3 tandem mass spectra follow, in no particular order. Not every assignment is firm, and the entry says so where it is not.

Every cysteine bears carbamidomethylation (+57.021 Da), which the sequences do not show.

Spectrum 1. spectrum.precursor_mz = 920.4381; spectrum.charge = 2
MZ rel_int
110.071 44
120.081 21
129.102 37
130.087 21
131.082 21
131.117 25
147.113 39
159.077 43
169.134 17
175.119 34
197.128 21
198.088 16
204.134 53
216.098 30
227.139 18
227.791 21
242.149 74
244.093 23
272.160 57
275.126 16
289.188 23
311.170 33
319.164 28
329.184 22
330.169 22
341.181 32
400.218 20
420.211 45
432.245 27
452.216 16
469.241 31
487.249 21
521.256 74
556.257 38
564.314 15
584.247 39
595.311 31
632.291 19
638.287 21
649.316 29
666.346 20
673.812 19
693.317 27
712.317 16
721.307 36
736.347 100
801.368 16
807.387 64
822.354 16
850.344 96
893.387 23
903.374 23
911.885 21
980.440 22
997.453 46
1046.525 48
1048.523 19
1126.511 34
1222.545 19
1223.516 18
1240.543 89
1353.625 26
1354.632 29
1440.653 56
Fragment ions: y1 +K at 147.113 | y2 +G at 204.134 | y3 +D at 319.164 | y4 +T at 420.211 | y5 +T at 521.256 | y6 +Q at 649.316 | y7 +S at 736.347 | y8 +A at 807.387 | y9 +W[Trp->Kynurenin] at 997.453 | y10 +E at 1126.511 | y11 +N at 1240.543 | y12 +I at 1353.625 | y13 +S at 1440.653 | b2 +SA at 159.077 | b3 +L at 272.160 | b4 +Q at 400.218 | b5 +S at 487.249 | y1-H2O at 129.102 | y1-NH3 at 130.087 | y6-NH3 at 632.291 | y9-NH3 at 980.440 | y11-H2O at 1222.545 | y11-NH3 at 1223.516 | y13-NH3++ at 712.317 | b5-H2O at 469.241 | a2 at 131.082 | internal QS-H2O at 198.088 | internal QS at 216.098 | internal LQ at 242.149 | internal NE at 244.093 | internal LQS-H2O at 311.170 | internal LQS at 329.184 | y12 M+1 at 1354.632
Best match: SALQSINEW[Trp->Kynurenin]ASQTTDGK
Conf.: 90%

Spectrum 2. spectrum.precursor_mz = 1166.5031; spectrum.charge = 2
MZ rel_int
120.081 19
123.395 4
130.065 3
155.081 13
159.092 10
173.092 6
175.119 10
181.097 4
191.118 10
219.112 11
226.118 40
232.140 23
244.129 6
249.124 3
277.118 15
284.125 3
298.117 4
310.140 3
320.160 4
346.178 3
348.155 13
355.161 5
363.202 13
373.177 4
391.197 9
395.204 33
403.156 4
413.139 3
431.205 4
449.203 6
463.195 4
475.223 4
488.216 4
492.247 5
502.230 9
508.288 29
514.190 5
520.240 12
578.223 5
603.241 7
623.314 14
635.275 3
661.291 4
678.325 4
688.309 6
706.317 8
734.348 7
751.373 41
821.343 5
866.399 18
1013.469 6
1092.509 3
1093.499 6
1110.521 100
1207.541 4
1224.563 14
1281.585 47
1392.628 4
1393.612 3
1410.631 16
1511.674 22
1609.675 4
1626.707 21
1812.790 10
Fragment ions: y1 +R at 175.119 | y2 +G at 232.140 | y3 +Y at 395.204 | y4 +I at 508.288 | y5 +D at 623.314 | y6 +Q at 751.373 | y7 +D at 866.399 | y8 +F at 1013.469 | y9 +P at 1110.521 | y10 +N at 1224.563 | y11 +G at 1281.585 | y12 +E at 1410.631 | y13 +T at 1511.674 | y14 +D at 1626.707 | y15 +W at 1812.790 | b2 +AT at 173.092 | b3 +A at 244.129 | b4 +F at 391.197 | b5 +E at 520.240 | b6 +W at 706.317 | b7 +D at 821.343 | y6-NH3 at 734.348 | y9-H2O at 1092.509 | y9-NH3 at 1093.499 | y10-NH3 at 1207.541 | y12-H2O at 1392.628 | y12-NH3 at 1393.612 | y14-NH3 at 1609.675 | b2-H2O at 155.081 | b3-H2O at 226.118 | b5-H2O at 502.230 | b6-H2O at 688.309 | a4 at 363.202 | a5 at 492.247 | a6 at 678.325 | internal AF-CO at 191.118 | internal AF at 219.112 | internal FE-CO at 249.124 | internal FE at 277.118 | internal TAF at 320.160 | internal AFE at 348.155 | internal TAFE at 449.203 | internal FEW at 463.195 | internal PFDQ at 488.216 | internal FEWD at 578.223 | internal PFDQD at 603.241 | F immonium at 120.081 | W immonium at 159.092
Best match: ATAFEWDTEGNPFDQDIYGR
Conf.: 99%

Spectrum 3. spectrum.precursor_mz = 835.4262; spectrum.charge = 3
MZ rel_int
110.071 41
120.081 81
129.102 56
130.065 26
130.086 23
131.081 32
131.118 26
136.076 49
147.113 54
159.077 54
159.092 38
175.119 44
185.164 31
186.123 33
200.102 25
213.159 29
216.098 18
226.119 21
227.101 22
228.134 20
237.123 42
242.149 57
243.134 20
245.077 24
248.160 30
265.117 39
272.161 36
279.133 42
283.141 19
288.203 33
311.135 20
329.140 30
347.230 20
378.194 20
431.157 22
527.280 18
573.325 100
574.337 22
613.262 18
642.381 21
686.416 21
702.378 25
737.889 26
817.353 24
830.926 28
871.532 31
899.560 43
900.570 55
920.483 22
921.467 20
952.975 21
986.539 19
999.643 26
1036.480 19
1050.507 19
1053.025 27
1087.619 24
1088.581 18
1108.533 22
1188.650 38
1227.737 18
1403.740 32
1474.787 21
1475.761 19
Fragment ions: y1 +K at 147.113 | y2 +T at 248.160 | y3 +V at 347.230 | y5 +PE at 573.325 | y6 +L at 686.416 | y8 +GK at 871.532 | y9 +D at 986.539 | y10 +T at 1087.619 | y11 +T at 1188.650 | y13 +SQ at 1403.740 | y13++ at 702.378 | y14 +A at 1474.787 | y14++ at 737.889 | y15++ +W at 830.926 | y17++ +N[Deamidated]E at 952.975 | y19++ +SI at 1053.025 | b2 +SA at 159.077 | b3 +L at 272.161 | y1-H2O at 129.102 | y1-NH3 at 130.086 | y20-NH3++ at 1108.533 | a2 at 131.081 | internal N[Deamidated]EW at 431.157 | W immonium at 159.092
Best match: SALQSIN[Deamidated]EWASQTTDGKLPEVTK
Conf.: 80%
Lower-ranked matches: SALQSINEWASQTTDGKLPEVTK with an M+1 precursor, probability 15%
Deamidation and a 13C precursor both add about 1 Da.

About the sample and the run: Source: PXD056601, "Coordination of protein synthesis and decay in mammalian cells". Biological source: Mus musculus. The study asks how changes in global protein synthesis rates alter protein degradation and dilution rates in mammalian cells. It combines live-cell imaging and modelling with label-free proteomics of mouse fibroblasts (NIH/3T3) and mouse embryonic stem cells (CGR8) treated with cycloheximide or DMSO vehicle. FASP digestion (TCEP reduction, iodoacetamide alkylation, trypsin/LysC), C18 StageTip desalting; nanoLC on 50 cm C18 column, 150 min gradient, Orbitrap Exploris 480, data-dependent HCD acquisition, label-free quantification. For digestion, trypsin was used. MS instrument: Orbitrap Exploris 480 | fragmentation: HCD.